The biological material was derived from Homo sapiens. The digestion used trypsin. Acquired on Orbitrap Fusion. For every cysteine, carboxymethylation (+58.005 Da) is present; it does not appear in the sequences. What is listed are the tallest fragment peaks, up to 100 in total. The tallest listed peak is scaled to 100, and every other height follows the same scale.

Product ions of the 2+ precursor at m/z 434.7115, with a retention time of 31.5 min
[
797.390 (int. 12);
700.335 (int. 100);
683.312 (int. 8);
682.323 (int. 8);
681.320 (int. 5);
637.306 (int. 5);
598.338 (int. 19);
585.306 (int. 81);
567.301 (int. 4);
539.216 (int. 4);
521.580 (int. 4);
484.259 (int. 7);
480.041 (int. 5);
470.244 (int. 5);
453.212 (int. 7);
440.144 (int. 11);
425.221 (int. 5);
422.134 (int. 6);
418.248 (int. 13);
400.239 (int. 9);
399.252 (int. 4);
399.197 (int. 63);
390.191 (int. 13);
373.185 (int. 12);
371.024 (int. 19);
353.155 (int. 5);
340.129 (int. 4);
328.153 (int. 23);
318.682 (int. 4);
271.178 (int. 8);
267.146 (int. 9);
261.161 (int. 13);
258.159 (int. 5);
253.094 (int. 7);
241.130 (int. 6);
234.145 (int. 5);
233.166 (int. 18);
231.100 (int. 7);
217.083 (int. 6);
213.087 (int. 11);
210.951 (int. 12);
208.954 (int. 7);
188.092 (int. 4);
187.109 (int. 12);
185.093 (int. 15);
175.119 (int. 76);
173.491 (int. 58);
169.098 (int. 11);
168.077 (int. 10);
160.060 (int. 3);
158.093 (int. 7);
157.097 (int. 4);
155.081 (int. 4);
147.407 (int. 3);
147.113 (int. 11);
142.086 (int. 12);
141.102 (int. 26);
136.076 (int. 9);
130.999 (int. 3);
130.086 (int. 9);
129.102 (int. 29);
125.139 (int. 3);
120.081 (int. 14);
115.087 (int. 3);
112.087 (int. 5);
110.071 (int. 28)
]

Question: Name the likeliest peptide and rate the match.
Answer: APDTRPPD
Est. probability: 0.99

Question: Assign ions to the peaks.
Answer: 700.34 = y6, 585.31 = y5, 399.20 = y7^2, 141.10 = a2, 328.15 = y3, 390.19 = y7-H2O^2, 373.19 = internal-DTR, 797.39 = y7, 213.09 = y2-H2O, 169.10 = b2, 682.32 = y6-H2O, 683.31 = y6-NH3, 231.10 = y2, 484.26 = y4, 470.24 = internal-PDTR, 112.09 = immonium R-NH3, 567.30 = y5-H2O

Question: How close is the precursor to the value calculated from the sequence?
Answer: -0.2 ppm, based on a calculated m/z of 434.7116.

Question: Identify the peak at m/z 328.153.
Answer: The identity of the m/z 328.153 peak is y3: the last 3 residues (PPD), charge 1+.